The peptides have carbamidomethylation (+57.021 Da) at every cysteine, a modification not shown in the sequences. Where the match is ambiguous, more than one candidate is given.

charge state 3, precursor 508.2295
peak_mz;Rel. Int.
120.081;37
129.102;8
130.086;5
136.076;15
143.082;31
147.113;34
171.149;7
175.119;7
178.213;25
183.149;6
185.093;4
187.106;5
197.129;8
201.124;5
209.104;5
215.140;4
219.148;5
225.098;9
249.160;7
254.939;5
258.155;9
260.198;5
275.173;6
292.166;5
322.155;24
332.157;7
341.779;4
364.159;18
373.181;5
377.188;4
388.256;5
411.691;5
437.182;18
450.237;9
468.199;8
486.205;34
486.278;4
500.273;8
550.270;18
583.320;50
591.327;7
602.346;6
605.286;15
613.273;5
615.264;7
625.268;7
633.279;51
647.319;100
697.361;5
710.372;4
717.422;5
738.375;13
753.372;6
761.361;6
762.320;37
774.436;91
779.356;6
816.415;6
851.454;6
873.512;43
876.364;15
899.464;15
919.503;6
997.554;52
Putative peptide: HSFGGFENPLDM[+15.9949]R, very strong
Modified residues: oxidation on M12 | Formula: C66H95N19O21S | Calculated mass: 1521.6671 Da | Mass error: -0.3 ppm | Order not shown by the fragments: H1-S2, F3-G5
Ions assigned: y1 = 175.119, y2 = 322.155, y3 = 437.182, y4 = 550.270, y5 = 647.319, y6 = 761.361, b2 = 225.098, b5 = 486.205, b6 = 633.279, b7 = 762.320, b8 = 876.364, y2-CH4SO = 258.155, y3-CH4SO = 373.181, y5-CH4SO = 583.320, y6-CH4SO = 697.361, b5-H2O = 468.199, b6-H2O = 615.264, a6 = 605.286, immonium F = 120.081

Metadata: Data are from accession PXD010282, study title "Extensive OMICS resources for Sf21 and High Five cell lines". Species listed for the study: Spodoptera frugiperda and Trichoplusia ni. The enzyme used for digestion was trypsin. Fragments with a clear isotope pattern were recalculated as singly charged ions.